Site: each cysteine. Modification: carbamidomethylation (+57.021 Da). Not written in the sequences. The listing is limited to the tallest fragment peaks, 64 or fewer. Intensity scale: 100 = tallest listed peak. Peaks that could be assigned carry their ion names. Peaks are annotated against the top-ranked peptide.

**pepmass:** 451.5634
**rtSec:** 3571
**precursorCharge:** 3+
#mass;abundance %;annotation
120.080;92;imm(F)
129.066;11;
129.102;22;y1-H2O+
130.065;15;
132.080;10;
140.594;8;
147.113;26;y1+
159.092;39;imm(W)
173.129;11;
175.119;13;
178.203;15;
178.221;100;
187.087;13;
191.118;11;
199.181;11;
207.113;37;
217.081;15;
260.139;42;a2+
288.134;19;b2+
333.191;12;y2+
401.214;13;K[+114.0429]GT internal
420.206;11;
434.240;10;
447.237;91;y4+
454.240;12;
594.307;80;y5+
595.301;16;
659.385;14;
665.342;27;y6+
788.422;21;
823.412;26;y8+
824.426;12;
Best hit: TWK[+114.0429]GTAFGGWK
Confidence: firm, 99%
Modifications: a diglycine remnant of ubiquitin on K3
Molecular formula: C64H89N17O16
Mass error: +0.8 ppm
Bond coverage: 7 of 10
Order not fixed by the main ion series: T1-W2, G4-T5

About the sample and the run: The sample material stems from Homo sapiens. Experimental condition: strain: HEK293T; material: cells; extract: K-ε-GG ubiquitin remnant peptide enrichment. Digested with trypsin. The instrument in this experiment was Orbitrap Fusion Lumos; ions were fragmented by HCD.